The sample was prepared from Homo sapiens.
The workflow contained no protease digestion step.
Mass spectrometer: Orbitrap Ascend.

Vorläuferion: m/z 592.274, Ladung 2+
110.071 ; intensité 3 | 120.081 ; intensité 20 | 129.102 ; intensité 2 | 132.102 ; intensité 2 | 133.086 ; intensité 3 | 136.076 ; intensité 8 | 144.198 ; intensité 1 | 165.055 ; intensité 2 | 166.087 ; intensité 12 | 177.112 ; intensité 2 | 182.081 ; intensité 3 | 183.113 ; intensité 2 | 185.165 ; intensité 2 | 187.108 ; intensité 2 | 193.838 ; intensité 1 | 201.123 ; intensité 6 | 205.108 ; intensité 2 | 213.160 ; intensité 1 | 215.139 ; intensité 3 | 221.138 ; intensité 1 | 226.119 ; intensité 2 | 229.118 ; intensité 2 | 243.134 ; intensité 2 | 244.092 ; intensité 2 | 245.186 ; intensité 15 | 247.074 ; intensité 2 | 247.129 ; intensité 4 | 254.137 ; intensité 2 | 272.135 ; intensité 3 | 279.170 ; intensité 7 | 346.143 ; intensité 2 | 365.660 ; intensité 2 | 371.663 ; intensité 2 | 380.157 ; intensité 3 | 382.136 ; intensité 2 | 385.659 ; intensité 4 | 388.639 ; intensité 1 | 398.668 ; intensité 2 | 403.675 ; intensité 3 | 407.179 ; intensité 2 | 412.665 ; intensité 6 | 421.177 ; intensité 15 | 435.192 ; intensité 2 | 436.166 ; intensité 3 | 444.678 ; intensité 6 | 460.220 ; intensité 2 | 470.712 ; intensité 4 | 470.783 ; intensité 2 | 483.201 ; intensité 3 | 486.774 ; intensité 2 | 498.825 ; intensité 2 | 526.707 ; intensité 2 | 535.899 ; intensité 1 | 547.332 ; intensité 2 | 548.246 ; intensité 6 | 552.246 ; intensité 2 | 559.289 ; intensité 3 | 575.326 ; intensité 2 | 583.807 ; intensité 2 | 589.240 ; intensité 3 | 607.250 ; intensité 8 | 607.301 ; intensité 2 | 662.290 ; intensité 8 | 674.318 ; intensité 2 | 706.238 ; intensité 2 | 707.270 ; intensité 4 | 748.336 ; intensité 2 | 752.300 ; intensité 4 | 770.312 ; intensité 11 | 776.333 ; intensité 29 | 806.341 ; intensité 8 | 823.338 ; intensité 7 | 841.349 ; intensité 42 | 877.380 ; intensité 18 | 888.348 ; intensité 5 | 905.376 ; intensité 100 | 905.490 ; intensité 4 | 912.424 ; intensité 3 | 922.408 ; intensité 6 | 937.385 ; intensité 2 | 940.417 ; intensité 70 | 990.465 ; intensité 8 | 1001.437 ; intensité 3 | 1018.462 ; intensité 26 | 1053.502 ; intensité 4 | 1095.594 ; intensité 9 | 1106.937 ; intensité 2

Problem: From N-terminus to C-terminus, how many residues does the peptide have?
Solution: The peptide is 9 residues long.

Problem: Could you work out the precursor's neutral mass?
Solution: 1182.533 Da, the result of (m/z minus 1.00728) times 2.

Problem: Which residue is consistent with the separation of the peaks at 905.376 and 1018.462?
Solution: The two peaks differ by 113.086; this matches leucine or isoleucine (L/I), residue mass 113.084.

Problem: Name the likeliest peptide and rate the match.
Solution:
  DRFENNELF - 99%

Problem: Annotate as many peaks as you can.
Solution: {"905.376": "b7", "776.333": "b6", "1018.462": "b8", "120.081": "imm. F", "877.380": "a7", "166.087": "y1", "990.465": "a8", "662.290": "b5", "279.170": "y2", "444.678": "b7-17^2", "548.246": "b4", "888.348": "b7-17", "1001.437": "b8-17", "380.157": "b6-17^2", "272.135": "b2", "748.336": "a6"}
Probable co-eluting peptide: EHDPQYAVIL [z=2] - y1 132.102, y2 245.186, b3 382.136, b5 607.250, b6 770.312, b7 841.349, b8 940.417, b9 1053.502